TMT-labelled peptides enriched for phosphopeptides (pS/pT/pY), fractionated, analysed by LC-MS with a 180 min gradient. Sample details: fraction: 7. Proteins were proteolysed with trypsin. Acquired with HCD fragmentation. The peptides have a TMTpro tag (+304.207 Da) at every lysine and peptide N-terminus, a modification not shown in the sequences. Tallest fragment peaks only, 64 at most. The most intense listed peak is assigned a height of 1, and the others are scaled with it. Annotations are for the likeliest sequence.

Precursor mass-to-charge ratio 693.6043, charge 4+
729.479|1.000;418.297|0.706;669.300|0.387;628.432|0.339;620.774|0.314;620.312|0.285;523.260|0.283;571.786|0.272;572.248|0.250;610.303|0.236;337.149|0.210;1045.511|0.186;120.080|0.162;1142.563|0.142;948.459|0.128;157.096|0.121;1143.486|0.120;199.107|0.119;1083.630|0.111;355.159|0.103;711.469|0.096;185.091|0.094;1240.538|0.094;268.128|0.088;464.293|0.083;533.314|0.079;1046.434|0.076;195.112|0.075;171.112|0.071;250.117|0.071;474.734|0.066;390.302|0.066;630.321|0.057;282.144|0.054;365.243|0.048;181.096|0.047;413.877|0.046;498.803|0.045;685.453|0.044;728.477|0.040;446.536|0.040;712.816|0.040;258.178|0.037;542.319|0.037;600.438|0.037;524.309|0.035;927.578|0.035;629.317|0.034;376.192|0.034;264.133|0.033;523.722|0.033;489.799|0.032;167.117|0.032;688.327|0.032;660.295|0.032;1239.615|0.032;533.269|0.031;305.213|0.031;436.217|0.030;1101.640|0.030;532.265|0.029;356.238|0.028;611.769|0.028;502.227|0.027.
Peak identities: [(376.192, "y3 +SNR"), (610.303, "y5 +PH"), (1046.434, "y9"), (523.722, "y9++"), (1143.486, "y10 +P"), (572.248, "y10++"), (1240.538, "y11 +P"), (620.774, "y11++"), (669.300, "y12++ +P"), (446.536, "y12+++"), (712.816, "y13++ +S"), (418.297, "b1 +I"), (628.432, "b3 +PI"), (729.479, "b4 +T"), (927.578, "b6 +PT"), (1101.640, "b8 +SS"), (948.459, "y9-H3PO4"), (474.734, "y9-H3PO4++"), (1045.511, "y10-H3PO4"), (523.260, "y10-H3PO4++"), (1142.563, "y11-H3PO4"), (571.786, "y11-H3PO4++"), (611.769, "y11-H2O++"), (1239.615, "y12-H3PO4"), (620.312, "y12-H3PO4++"), (660.295, "y12-H2O++"), (711.469, "b4-H2O"), (1083.630, "b8-H2O"), (390.302, "a1"), (600.438, "a3"), (157.096, "int. SP-CO"), (167.117, "int. PP-CO"), (171.112, "int. TP-CO"), (181.096, "int. TP-H2O"), (185.091, "int. SP"), (195.112, "int. PP"), (199.107, "int. TP"), (264.133, "int. SPP-H2O"), (282.144, "int. SPP"), (120.080, "Imm-F"), (305.213, "intact tag")]
Putative peptide: IPITPTSSFVSPPPPTAS[+79.9663]PHSNR (strong); alternatively IPITPTSSFVSPPPPT[+79.9663]ASPHSNR (very weak)
Localization is not certain.
Mods: phosphorylation on S18; Chemical formula: C115[13C]7H193N30[15N]2O39P; Calculated monoisotopic mass: 2770.4016 Da; Bond coverage: 12 of 22; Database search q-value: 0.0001; Neutral mass: 2770.388 Da